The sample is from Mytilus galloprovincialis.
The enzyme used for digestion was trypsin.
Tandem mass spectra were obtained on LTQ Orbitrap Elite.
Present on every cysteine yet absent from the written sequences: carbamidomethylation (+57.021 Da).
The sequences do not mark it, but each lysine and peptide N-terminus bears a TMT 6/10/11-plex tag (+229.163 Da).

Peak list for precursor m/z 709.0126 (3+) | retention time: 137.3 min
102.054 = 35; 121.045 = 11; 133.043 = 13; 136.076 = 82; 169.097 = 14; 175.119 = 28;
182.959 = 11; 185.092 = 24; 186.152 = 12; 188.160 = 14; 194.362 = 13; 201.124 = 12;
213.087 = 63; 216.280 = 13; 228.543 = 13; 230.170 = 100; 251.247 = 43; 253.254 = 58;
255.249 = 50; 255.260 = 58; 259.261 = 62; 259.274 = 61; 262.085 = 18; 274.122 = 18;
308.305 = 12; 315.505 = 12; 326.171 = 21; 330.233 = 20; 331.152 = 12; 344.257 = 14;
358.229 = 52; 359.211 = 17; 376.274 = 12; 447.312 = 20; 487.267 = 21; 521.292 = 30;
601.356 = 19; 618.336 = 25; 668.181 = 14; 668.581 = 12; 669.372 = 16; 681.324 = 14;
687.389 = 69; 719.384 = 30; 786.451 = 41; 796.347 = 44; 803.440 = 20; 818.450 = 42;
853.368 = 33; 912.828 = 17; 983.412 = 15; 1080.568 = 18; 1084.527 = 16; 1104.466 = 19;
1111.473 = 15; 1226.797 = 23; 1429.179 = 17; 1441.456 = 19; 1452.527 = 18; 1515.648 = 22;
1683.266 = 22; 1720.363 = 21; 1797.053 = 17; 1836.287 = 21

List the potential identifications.
QYCDGEPDIVTCLVAR [0.99]

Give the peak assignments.
102.054 is imm E | 133.043 is imm C(cam) | 136.076 is imm Y | 175.119 is y1+ | 230.170 is tag ion | 326.171 is int PDI | 330.233 is a1+ | 358.229 is b1+ | 521.292 is b2+ | 618.336 is y5+ | 681.324 is b3+ | 719.384 is y6+ | 796.347 is b4+ | 818.450 is y7+ | 853.368 is b5+

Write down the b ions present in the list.
b1, b2, b3, b4 and b5.

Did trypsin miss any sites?
No.